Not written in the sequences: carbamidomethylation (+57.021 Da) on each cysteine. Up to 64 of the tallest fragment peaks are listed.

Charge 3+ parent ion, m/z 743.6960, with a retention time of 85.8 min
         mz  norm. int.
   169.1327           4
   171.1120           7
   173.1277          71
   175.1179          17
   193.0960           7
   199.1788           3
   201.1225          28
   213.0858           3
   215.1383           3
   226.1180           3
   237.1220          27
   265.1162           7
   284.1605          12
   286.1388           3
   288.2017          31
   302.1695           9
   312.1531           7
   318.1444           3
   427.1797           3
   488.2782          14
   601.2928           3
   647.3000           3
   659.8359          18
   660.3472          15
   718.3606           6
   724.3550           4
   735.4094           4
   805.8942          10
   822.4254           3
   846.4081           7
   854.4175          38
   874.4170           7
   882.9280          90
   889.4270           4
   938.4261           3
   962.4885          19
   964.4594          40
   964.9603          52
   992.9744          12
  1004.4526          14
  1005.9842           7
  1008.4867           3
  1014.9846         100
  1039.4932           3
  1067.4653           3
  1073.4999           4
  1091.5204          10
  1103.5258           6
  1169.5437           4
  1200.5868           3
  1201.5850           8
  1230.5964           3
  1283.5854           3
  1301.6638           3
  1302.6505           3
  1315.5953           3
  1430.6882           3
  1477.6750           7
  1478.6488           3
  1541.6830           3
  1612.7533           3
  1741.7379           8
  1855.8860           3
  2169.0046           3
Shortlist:
#1 TVTYGPYEAREPFTEAELR: very strong, 99%
Calculated monoisotopic mass: 2228.0750 Da; Precursor mass error: -3.9 ppm; Protein: Dolichyl-diphosphooligosaccharide--protein glycosyltransferase subunit 1 (MEDL_18296, A0A8S3R481); Position in protein: 733-751; Observed mass: 2228.066 Da; Residues the ladder does not order: T1-V2, A9-R10, P12-F13, A16-E17
Fragment annotation:
173.1277	a2
175.1179	y1
201.1225	b2
237.1220	internal TY-CO
265.1162	internal TY
284.1605	b3-H2O
288.2017	y2
302.1695	b3
318.1444	internal YGP
488.2782	y4
601.2928	b6-H2O
659.8359	y11^2
718.3606	y6
724.3550	y12^2
805.8942	y13^2
854.4175	y14^2
874.4170	y15-NH3^2
882.9280	y15^2
962.4885	y8
964.4594	y16^2
964.9603	y16^2 iso1
1005.9842	y17-H2O^2
1014.9846	y17^2
1091.5204	y9
1230.5964	y10-NH3
1430.6882	y12-NH3
1612.7533	b14

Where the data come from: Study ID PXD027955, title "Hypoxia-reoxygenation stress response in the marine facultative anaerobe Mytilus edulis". This one is from Mytilus edulis. Digestive gland mitochondria; Pro-Q Diamond phosphoprotein enrichment; short SDS-PAGE, in-gel reduction, alkylation, trypsin digestion, StageTip cleanup; nano-LC reversed phase ESI-MS/MS on Q Exactive Plus, label-free. Conditions of this sample: material: digestive gland mitochondria; extract: phosphoprotein enrichment; treatment: normoxic control. Enzymatic digestion was performed using trypsin.